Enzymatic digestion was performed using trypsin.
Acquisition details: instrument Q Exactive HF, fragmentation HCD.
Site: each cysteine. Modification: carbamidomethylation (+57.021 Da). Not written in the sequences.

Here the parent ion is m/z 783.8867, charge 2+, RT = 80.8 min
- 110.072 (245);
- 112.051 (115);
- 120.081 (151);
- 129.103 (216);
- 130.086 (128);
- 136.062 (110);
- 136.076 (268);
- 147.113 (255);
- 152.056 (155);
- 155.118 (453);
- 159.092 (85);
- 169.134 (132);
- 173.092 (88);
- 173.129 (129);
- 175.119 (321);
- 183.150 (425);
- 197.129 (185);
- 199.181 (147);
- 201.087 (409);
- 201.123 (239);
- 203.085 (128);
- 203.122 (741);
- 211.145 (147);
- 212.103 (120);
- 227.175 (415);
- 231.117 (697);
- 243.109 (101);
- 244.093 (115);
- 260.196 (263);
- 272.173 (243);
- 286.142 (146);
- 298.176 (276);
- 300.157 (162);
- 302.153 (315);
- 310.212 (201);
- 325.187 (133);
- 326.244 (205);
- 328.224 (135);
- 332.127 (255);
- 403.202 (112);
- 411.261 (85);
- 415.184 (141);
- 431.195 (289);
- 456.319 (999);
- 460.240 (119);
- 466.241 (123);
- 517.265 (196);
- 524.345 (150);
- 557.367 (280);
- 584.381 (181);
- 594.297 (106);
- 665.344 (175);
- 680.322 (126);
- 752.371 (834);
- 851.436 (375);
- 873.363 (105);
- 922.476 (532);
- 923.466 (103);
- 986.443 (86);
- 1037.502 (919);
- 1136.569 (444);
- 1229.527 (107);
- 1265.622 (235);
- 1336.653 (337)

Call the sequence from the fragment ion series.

The neutral mass calculated from the precursor m/z 783.8867 and charge 2+ is 1565.759 Da.

y-ion series, C-terminus onward, starting at 19.018 (water plus a proton):
y1 175.119: +156.101 = R
y3 466.241: +291.122 = a gap that fits Q + Y (order open)
y4 594.297: +128.056 = Q
y5 665.344: +71.047 = A
y6 752.371: +87.027 = S
y7 851.436: +99.065 = V
y8 922.476: +71.040 = A
y9 1037.502: +115.026 = D
y10 1136.569: +99.067 = V
y11 1265.622: +129.053 = E
y12 1336.653: +71.031 = A
End of the y ladder to MH+: 230.11 = a gap that fits M + V (order open)

b ions, from the N-terminus, starting at a proton (1.007):
b2 231.117: +230.110 = a gap that fits E + T, or M + V (order open)
b3 302.153: +71.036 = A
b4 431.195: +129.042 = E

Putting the steps together: (230.110 Da)AEVDAVSAQ(291.122 Da)R. This is not a full sequence.

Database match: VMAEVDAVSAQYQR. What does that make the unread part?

Gap 230.110 -> VM (230.109)
Gap 291.122 -> YQ (291.122)
The whole peptide comes to 1565.751 Da, against 1565.759 measured.

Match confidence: firm
Interpreted peaks: {"175.119": "y1", "466.241": "y3", "594.297": "y4", "665.344": "y5", "752.371": "y6", "851.436": "y7", "922.476": "y8", "1037.502": "y9", "1136.569": "y10", "1265.622": "y11", "1336.653": "y12", "231.117": "b2", "302.153": "b3", "431.195": "b4", "203.122": "a2", "403.202": "a4", "173.092": "internal AE-28", "201.087": "internal AE", "203.085": "internal MA", "286.142": "internal VDA", "300.157": "internal AEV", "332.127": "internal MAE", "415.184": "internal AEVD", "136.076": "immonium Y"}